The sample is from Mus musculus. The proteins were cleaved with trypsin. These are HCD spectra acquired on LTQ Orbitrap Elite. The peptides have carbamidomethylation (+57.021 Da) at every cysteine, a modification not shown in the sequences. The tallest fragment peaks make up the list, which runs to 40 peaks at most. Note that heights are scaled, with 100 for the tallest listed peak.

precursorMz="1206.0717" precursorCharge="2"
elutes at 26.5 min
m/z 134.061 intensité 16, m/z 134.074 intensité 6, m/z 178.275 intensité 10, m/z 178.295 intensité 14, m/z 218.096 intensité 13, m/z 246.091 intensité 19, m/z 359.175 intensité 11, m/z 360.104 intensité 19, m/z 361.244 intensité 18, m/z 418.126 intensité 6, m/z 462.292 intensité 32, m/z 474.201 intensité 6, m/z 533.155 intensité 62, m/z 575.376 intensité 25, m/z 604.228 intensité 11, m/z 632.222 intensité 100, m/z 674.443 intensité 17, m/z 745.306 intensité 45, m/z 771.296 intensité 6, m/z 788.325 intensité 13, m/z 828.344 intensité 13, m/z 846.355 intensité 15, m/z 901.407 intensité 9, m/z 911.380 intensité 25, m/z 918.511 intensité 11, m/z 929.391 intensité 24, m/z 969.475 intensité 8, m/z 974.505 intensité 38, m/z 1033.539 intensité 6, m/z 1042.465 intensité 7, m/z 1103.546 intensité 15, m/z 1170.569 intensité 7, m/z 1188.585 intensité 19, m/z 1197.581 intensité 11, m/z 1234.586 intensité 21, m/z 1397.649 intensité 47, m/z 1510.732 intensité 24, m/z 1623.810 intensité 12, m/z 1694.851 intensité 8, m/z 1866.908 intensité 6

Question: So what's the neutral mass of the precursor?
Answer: With 1.00728 as the proton mass, (m/z − 1.00728) × 2 = 2410.129 Da.

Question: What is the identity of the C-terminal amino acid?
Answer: Arginine (R).

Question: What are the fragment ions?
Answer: 974.505 (y8+), 1103.546 (y9+ +E), 1234.586 (y10+ +M), 1397.649 (y11+ +Y), 1510.732 (y12+ +I), 1623.810 (y13+ +L), 1694.851 (y14+ +A), 1866.908 (y16+ +GD), 969.475 (y17++ +A), 246.091 (b2+ +NM), 359.175 (b3+ +I), 474.201 (b4+ +D), 788.325 (b8+), 901.407 (b9+ +L), 771.296 (b8-NH3+), 218.096 (a2+)

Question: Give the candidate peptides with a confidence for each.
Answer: {"NMIDAGDALIYMEPEKQVMSR": "firm"}

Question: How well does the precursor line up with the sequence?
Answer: The theoretical value, m/z 1206.0738, yields a relative error of -1.8 ppm.